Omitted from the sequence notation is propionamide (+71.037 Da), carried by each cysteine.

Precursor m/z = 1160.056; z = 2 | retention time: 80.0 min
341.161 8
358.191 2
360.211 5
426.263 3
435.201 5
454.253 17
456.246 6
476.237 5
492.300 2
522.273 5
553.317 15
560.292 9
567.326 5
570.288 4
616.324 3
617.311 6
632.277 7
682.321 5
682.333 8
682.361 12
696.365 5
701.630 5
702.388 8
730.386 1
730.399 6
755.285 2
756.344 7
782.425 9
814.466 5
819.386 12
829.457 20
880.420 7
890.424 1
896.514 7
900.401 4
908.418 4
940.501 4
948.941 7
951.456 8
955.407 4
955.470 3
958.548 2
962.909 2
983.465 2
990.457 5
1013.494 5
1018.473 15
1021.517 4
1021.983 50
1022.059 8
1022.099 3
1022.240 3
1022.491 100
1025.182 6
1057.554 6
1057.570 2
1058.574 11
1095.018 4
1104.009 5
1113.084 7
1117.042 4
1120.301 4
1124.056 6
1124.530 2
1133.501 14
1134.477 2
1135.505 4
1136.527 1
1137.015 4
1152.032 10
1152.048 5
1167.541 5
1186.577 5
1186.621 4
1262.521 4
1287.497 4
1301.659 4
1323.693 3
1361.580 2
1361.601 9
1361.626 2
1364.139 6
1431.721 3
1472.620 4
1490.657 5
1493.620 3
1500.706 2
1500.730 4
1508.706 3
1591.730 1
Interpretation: LYPWGIVEVEN(+0.98)QAHCDFVK
P(correct): 99%
Modifications: deamidation on N11 | Elemental formula: C107H155N25O31S | Backbone bonds with an ion: 12 of 18 | Measured neutral mass: 2318.097 Da | Stretches of unproven order: L1-Y2, P3-W4, C15-K19
Peak labels:
1021.983 → y(17)++
829.457 → b(7)+
553.317 → int. PWGIV
1018.473 → y(8)+
1133.501 → y(9)+
819.386 → y(6)+
560.292 → b(4)+
341.161 → int. PWG
880.420 → y(15)++
617.311 → b(5)+
1490.657 → y(12)+
682.321 → y(5)+
1186.621 → b(10)+
1472.620 → y(12)-H2O+
1095.018 → y(18)-NH3++
1301.659 → b(11)+
940.501 → b(8)-H2O+
955.407 → b(16)-NH3++
1500.730 → b(13)+
1057.570 → b(9)+
1361.626 → y(11)+
730.386 → b(6)+
890.424 → y(7)+

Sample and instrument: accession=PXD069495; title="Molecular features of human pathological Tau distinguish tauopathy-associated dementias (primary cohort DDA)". Origin (species): Homo sapiens. Sample details: material: cerebral cortex; clinical group: chronic traumatic encephalopathy; extract: sarkosyl-insoluble fraction. The peptides come from proteins digested with trypsin. The instrument in this experiment was timsTOF Pro.